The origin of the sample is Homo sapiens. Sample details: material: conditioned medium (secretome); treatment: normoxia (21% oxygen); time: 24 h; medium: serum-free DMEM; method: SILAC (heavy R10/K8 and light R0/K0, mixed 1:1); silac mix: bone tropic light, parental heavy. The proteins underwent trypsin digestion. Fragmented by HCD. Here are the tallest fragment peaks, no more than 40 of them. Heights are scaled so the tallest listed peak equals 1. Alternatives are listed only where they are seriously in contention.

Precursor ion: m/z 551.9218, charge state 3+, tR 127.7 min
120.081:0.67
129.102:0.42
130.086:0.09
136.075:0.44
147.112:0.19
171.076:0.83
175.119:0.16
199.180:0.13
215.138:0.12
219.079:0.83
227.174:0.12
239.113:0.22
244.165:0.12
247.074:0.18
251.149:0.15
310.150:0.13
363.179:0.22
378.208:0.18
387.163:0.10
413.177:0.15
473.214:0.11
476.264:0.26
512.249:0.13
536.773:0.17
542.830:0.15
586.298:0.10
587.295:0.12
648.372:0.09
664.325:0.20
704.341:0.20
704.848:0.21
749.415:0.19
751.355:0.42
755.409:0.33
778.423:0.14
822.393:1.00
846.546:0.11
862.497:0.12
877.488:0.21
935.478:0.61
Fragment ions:
* 175.119 = y1
* 363.179 = y3
* 476.264 = y4
* 664.325 = y6
* 751.355 = y7
* 822.393 = y8
* 935.478 = y9
* 536.773 = y10++
* 587.295 = y11++
* 704.341 = y13++
* 247.074 = b2
* 219.079 = a2
* 239.113 = int(TH)
* 251.149 = int(HL)
* 310.150 = int(ATH)
* 473.214 = int(YATH)
* 136.075 = imm(Y)
* 704.848 = y13++ 13C
Possible identities:
1. DMYATHLASGMLGMR	99%
Modified residues: none; Elemental formula: C69H112N20O21S3; Theoretical neutral mass: 1652.7473 Da; Mass error: -2.3 ppm; Intensity explained: 55%; Observed mass: 1652.744 Da